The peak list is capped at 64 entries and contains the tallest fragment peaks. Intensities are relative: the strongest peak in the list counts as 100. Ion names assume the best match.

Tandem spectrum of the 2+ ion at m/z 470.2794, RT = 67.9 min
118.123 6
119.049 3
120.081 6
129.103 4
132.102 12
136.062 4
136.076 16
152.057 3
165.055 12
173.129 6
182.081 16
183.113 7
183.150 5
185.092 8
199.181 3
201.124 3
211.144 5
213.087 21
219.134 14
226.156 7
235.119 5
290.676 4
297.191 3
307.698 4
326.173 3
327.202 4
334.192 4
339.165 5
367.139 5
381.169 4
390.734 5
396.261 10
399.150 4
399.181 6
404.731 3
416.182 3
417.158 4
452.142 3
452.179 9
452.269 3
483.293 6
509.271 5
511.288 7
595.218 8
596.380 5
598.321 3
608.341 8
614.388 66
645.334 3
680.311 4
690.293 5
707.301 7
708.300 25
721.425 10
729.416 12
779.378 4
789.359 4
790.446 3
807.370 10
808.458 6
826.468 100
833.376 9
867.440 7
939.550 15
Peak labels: y1 = 132.102; a2 = 183.150; PD-CO internal = 185.092; y2-H2O = 201.124; b2 = 211.144; PD internal = 213.087; y2 = 219.134; PK internal = 226.156; PKA internal = 297.191; y6^2 = 307.698; b3 = 326.173; PKAV internal = 396.261; b8^2 = 404.731; PKAVS internal = 483.293; PDPKA internal = 509.271; y6-H2O = 596.380; PDPKAV internal = 608.341; y6 = 614.388; b7 = 721.425; y7 = 729.416; b8-H2O = 790.446; b8 = 808.458; y8 = 826.468; parent = 939.550
Leading candidate: LPDPKAVSL
Match confidence: very high
Theoretical neutral mass: 938.5437 Da | Precursor mass error: +0.6 ppm | Explained intensity: 57% | Cleavages seen: 5 of 8 | Protein match: Ubiquitin carboxyl-terminal hydrolase 34 (USP34, Q70CQ2) | Precursor neutral mass: 938.544 Da

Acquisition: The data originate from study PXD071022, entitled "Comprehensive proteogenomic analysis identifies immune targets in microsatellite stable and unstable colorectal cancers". The sample was sourced from Homo sapiens. No enzymatic digestion preceded the measurement of these peptides. Instrument of acquisition: Orbitrap Ascend.